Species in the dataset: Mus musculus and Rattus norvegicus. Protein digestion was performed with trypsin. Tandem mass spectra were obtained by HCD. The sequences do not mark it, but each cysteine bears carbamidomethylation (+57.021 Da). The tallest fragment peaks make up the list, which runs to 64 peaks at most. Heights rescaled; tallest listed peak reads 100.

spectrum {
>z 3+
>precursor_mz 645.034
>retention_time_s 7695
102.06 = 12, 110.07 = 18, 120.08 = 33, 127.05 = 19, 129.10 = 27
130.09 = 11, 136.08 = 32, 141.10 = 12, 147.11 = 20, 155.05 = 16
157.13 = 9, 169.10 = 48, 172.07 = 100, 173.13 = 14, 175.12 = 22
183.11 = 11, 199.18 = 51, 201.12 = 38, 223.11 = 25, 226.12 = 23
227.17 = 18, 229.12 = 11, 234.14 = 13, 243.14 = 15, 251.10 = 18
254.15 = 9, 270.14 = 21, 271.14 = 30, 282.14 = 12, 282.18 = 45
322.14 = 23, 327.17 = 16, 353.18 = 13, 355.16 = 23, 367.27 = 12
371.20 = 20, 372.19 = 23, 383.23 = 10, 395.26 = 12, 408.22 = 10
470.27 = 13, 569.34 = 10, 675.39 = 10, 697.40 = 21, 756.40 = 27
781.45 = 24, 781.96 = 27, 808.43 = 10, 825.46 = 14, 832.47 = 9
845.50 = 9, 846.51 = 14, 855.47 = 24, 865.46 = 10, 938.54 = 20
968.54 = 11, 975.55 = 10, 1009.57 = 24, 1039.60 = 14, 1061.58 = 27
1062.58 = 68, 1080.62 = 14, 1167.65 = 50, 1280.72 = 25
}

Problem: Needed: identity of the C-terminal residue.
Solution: Lysine (K)

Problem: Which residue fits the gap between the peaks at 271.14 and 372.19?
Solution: The difference is 101.05, which corresponds to threonine (T), residue mass 101.05.

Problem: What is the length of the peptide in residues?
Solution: The peptide has 19 residues.

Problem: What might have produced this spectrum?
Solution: {"GNVTPAIISAALQQVVHSK": "99%"}

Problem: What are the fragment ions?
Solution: [(110.07, "imm(H)"), (129.10, "y1-H2O"), (130.09, "y1-NH3"), (141.10, "internal-PA-CO"), (147.11, "y1"), (155.05, "b2-NH3"), (169.10, "internal-PA"), (172.07, "b2"), (173.13, "internal-VT-CO"), (183.11, "internal-VT-H2O"), (199.18, "internal-II-CO"), (201.12, "internal-VT"), (227.17, "internal-II"), (234.14, "y2"), (243.14, "a3"), (270.14, "internal-TPA"), (271.14, "b3"), (282.18, "internal-PAI"), (355.16, "b4-NH3"), (371.20, "y3"), (372.19, "b4"), (383.23, "internal-TPAI"), (395.26, "internal-PAII"), (470.27, "y4"), (569.34, "y5"), (697.40, "y6"), (781.45, "y15++"), (781.96, "y15++ isotope"), (808.43, "y7-NH3"), (825.46, "y7"), (938.54, "y8"), (1009.57, "y9"), (1080.62, "y10"), (1167.65, "y11"), (1280.72, "y12")]
Apparently also in the isolation window: SYALVSLSFFR (2+), giving y1 175.12, b2 251.10, b3 322.14, y6 756.40, y7 855.47, y8 968.54, y9 1039.60